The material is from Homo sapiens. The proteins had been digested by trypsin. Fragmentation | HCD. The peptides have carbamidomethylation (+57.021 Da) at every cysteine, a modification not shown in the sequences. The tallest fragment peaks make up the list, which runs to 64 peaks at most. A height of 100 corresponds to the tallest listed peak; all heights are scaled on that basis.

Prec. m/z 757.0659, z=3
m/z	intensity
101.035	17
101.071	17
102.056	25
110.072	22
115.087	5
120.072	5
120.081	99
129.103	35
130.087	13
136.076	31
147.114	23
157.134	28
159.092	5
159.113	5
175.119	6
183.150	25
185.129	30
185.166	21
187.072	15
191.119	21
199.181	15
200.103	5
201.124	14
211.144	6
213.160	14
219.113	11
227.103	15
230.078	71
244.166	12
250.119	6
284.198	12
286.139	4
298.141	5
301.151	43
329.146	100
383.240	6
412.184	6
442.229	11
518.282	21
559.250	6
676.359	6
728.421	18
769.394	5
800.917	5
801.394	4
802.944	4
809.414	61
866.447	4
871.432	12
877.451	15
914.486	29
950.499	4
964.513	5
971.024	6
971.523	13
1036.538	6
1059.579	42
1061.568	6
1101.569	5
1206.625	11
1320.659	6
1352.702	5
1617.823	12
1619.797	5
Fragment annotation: 147.114 is y1 +K, 518.282 is y4 +PHH, 728.421 is y6 +PL, 1059.579 is y9 +PSF, 1206.625 is y10 +F, 1617.823 is y14, 809.414 is y14²⁺, 914.486 is y16²⁺ +PL, 971.024 is y17²⁺ +L, 101.035 is b1 +[+43.0058]-G, 230.078 is b2 +E, 329.146 is b3 +V, 442.229 is b4 +L, 129.103 is y1-H2O, 130.087 is y1-NH3, 301.151 is a3, 183.150 is int(LP-CO), 185.166 is int(VL-CO), 211.144 is int(LP), 213.160 is int(VL), 227.103 is int(PE), 298.141 is int(PEA), 412.184 is int(PEAN), 559.250 is int(PEANF), 102.056 is imm. E, 110.072 is imm. H, 120.081 is imm. F, 971.523 is y17²⁺ iso1
Rank 1: [+43.0058]-GEVLPLPEANFPSFPLPHHK
Match confidence: almost certain
PTMs: carbamylation on the N-terminus
Formula: C107H157N27O28
Backbone bonds with an ion: 10 of 19
Species: Homo sapiens
Residues whose order the peaks leave open: P5-L6, P7-N10, P12-F14, P15-L16, P17-H19